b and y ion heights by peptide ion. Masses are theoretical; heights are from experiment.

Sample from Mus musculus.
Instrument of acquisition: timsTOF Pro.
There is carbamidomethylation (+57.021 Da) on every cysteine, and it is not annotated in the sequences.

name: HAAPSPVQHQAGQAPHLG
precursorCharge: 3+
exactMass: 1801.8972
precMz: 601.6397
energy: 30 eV
mz_array: [494.272, 591.294, 762.389, 690.842, 655.323, 527.265, 670.347, 878.448, 797.908, 464.225, 330.677, 508.257, 423.235, 833.426, 326.182, 807.898, 572.286, 788.405, 439.728, 679.352, 750.389, 660.346]
intensity_array: [999, 961, 923, 790, 704, 666, 647, 638, 619, 590, 580, 580, 571, 571, 533, 523, 485, 466, 447, 428, 333, 171]
label: ["y5+", "b12++", "y15++", "b14++", "b13++", "b10++", "y13++", "y9+", "y16++", "b5+", "b7++", "y10++", "y4+", "y17++", "y3+", "b16++", "y11++", "b8+", "y9++", "y7+", "y8+", "b7+"]

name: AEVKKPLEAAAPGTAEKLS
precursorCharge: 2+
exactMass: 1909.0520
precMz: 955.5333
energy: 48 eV
mz_array: [476.271, 428.250, 766.482, 802.430, 1037.599, 556.345, 300.155]
intensity_array: [999, 766, 644, 488, 433, 389, 244]
label: ["y4+", "b4+", "b7+", "y8+", "b10+", "b5+", "b3+"]

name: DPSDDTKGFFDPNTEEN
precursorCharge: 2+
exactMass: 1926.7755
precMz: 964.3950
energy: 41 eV
mz_array: [631.221, 703.289, 415.146, 530.173, 818.316, 965.385, 606.237, 759.316, 492.194, 963.405, 816.337]
intensity_array: [999, 976, 881, 823, 740, 681, 635, 635, 588, 353, 270]
label: ["b6+", "y6+", "b4+", "b5+", "y7+", "y8+", "y5+", "b7+", "y4+", "b9+", "b8+"]

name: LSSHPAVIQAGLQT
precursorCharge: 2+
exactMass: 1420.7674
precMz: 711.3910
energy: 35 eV
mz_array: [692.373, 418.230, 805.457, 425.214, 730.409, 1061.574, 933.515, 1004.552, 522.267, 997.568, 593.304]
intensity_array: [999, 788, 619, 605, 549, 506, 450, 338, 310, 310, 281]
label: ["b7+", "y4+", "b8+", "b4+", "y7+", "b11+", "b9+", "b10+", "b5+", "y10+", "b6+"]

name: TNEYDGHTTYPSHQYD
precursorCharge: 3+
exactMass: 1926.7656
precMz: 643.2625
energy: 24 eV
mz_array: [856.845, 591.739, 649.258, 373.659, 508.204, 345.140, 510.207, 746.310, 918.359, 1019.406, 792.323, 913.866]
intensity_array: [999, 986, 961, 898, 784, 632, 607, 557, 544, 493, 367, 291]
label: ["y14++", "b10++", "y5+", "y6++", "b4+", "b3+", "b9++", "y6+", "b8+", "b9+", "y13++", "y15++"]

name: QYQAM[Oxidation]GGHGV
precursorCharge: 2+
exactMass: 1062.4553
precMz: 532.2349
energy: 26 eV
mz_array: [426.210, 772.341, 644.282, 312.167, 573.245, 638.260, 935.404, 946.384]
intensity_array: [999, 500, 392, 297, 291, 226, 196, 190]
label: ["y5+", "y8+", "y7+", "y3+", "y6+", "b5+", "y9+", "b9+"]

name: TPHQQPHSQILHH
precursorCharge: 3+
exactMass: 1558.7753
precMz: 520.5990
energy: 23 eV
mz_array: [681.345, 702.860, 647.362, 729.871, 612.815, 464.225, 519.304, 734.394, 592.284]
intensity_array: [999, 786, 704, 491, 459, 401, 295, 287, 213]
label: ["y11++", "b12++", "y5+", "y12++", "y10++", "b4+", "y4+", "y6+", "b5+"]

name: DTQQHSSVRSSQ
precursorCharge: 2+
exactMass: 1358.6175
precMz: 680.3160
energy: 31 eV
mz_array: [663.342, 750.374, 473.199, 784.322, 610.258, 1015.492, 477.242, 887.433, 883.390, 576.310]
intensity_array: [999, 912, 899, 812, 649, 649, 562, 524, 512, 400]
label: ["y6+", "y7+", "b4+", "b7+", "b5+", "y9+", "y4+", "y8+", "b8+", "y5+"]

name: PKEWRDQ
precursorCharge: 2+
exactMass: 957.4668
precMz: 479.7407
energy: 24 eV
mz_array: [733.326, 355.198, 541.277, 418.204, 861.421, 604.284, 812.405, 697.378]
intensity_array: [999, 422, 330, 265, 265, 222, 215, 111]
label: ["y5+", "b3+", "b4+", "y3+", "y6+", "y4+", "b6+", "b5+"]

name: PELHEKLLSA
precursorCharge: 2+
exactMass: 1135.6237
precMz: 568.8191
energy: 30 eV
mz_array: [606.288, 960.551, 1039.578, 734.383, 910.536, 403.255, 797.452, 531.350, 660.393, 477.246, 847.467]
intensity_array: [999, 771, 696, 607, 594, 480, 468, 455, 430, 417, 341]
label: ["b5+", "b8+", "y9+", "b6+", "y8+", "y4+", "y7+", "y5+", "y6+", "b4+", "b7+"]

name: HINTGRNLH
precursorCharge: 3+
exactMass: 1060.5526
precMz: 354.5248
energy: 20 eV
mz_array: [397.207, 349.191, 596.326, 462.754, 406.212, 365.193, 466.241, 679.363, 811.417, 453.749, 383.204, 697.374]
intensity_array: [999, 394, 374, 353, 302, 277, 241, 236, 236, 230, 179, 108]
label: ["b7++", "y6++", "y5+", "y8++", "y7++", "b3+", "b4+", "b6+", "y7+", "b8++", "y3+", "y6+"]